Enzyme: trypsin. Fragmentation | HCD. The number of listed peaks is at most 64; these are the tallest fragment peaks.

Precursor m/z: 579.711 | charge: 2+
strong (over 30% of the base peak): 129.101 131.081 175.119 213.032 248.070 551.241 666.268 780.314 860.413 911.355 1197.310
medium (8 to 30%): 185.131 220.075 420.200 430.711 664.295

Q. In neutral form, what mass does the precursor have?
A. 1157.407 Da, from (m/z − 1.00728) × 2.

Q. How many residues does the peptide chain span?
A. A total of 9 residues.

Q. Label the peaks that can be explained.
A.
y1: 175.119
y3: 420.200
y4: 551.241
y5: 666.268
y6: 780.314
y7: 911.355
b2: 248.070
a2: 220.075

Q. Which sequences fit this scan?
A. SC(+57.02)MNDMNMR
Chance of being right: 0.99
Could also be: n/a